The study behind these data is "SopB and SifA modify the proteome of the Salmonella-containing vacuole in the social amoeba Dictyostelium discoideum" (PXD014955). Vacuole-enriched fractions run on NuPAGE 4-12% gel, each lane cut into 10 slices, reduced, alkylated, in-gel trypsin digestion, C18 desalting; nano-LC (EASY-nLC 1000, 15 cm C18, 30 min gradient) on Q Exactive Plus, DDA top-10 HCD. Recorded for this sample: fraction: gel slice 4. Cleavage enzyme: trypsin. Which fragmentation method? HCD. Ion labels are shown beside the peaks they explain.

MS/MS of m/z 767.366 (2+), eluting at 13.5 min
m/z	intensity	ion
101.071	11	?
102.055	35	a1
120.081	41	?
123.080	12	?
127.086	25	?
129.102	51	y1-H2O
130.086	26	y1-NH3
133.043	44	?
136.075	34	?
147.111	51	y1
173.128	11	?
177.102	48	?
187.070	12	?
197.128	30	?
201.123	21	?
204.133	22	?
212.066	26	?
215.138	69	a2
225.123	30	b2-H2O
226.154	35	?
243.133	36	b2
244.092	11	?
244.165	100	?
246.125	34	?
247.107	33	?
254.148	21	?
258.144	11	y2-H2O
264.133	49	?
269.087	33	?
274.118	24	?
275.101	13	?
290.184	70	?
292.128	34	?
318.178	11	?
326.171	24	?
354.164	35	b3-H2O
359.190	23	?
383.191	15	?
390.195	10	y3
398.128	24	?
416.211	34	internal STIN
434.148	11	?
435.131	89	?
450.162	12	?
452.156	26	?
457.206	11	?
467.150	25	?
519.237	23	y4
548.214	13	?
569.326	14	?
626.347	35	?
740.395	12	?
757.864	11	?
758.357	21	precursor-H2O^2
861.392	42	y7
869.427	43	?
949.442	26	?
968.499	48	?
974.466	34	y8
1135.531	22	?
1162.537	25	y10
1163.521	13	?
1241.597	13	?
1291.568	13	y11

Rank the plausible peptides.
1. ELESTINDLENEK (99%)

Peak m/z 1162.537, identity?
The peak at m/z 1162.537 is assigned to y10, which represents the last 10 residues (STINDLENEK), charge 1+.

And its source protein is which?
Rho GTPase-activating protein gacJJ (gacJJ, Q54FG5, Dictyostelium discoideum), residues 741 to 753.

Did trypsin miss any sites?
No, none.